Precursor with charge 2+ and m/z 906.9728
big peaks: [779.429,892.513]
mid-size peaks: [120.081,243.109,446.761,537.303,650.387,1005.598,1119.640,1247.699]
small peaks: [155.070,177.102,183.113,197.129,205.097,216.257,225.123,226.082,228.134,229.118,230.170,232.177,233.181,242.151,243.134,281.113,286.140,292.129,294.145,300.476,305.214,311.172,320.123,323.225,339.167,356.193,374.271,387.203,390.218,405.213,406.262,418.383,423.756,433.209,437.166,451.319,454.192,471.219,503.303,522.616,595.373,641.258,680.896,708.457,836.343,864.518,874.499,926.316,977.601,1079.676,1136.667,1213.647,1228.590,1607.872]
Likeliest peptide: [TMTpro]-TMLELINQLDGFD - 90% / [TMTpro]-TMLELLNQLDGFD - 5%
Elemental formula: C74[13C]7H130N16[15N]2O26S | Explained intensity: 77% | Backbone bonds with an ion: 9 of 12 | Order not shown by the fragments: L9-G11, F12-D13
Fragment matches, taking the likeliest candidate: [(120.08, "immonium F"), (177.10, "internal-GF-CO"), (205.10, "internal-GF"), (225.12, "internal-LE-H2O"), (228.13, "internal-IN"), (229.12, "internal-LD"), (242.15, "internal-QL"), (243.11, "internal-NQ"), (243.13, "internal-LE"), (281.11, "y2"), (286.14, "internal-LDG"), (305.21, "tag ion"), (320.12, "y3-H2O"), (356.19, "internal-INQ"), (406.26, "b1"), (433.21, "internal-LDGF"), (471.22, "internal-NQLD"), (537.30, "b2"), (650.39, "b3"), (779.43, "b4"), (864.52, "a5"), (874.50, "b5-H2O"), (892.51, "b5"), (977.60, "a6"), (1005.60, "b6"), (1119.64, "b7"), (1247.70, "b8")]

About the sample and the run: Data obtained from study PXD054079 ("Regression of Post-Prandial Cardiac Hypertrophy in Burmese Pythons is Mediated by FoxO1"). The sample comes from Python bivittatus. Experimental condition: material: heart ventricle tissue; mixed: pooled feeding timepoints (TMT multiplex). Peptides were generated by digestion with trypsin. The mass spectrometer used for acquisition was Q Exactive HF-X. Where isotope peaks gave a fragment's charge, it was converted to its singly charged m/z.